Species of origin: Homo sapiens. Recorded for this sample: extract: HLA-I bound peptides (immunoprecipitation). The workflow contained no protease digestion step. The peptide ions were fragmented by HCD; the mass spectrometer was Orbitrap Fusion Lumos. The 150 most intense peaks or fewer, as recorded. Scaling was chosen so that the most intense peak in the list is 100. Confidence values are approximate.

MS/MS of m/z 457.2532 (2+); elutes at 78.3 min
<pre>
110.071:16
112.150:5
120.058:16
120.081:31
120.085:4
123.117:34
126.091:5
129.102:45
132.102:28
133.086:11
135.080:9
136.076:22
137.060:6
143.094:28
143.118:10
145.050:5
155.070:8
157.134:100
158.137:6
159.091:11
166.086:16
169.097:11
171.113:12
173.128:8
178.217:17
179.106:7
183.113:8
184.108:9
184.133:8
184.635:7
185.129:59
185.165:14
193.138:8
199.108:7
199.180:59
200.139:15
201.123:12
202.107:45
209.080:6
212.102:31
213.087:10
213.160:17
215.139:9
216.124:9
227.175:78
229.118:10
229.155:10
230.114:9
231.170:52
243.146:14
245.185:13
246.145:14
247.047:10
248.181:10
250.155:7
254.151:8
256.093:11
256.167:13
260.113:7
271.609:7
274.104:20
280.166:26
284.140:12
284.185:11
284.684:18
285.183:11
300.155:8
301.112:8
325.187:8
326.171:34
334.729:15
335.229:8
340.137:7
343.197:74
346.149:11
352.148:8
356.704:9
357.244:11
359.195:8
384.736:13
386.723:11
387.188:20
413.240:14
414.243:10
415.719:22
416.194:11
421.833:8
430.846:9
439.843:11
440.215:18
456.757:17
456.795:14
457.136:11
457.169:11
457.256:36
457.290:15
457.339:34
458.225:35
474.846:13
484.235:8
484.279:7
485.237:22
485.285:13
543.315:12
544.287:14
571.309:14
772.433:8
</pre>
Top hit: ALASDLPNL (almost certain)
Mods: none
Calculated mass: 912.4916 Da
Error: +0.2 ppm
Matched intensity: 26%
Cleavages seen: 6 of 8
Organism: Homo sapiens
Precursor neutral mass: 912.492 Da
Order taken from the database: A1-L2, D5-L6
Fragment annotation:
157.134,a2
343.197,b4
185.129,b2
457.256,precursor²⁺
326.171,y3-NH3
132.102,y1
274.104,int ASD
387.188,int LASD
440.215,b5-H2O
571.309,b6
246.145,y2
256.167,b3
543.315,a6
256.093,int ASD-H2O
229.118,y2-NH3
325.187,b4-H2O
158.137,a2 13C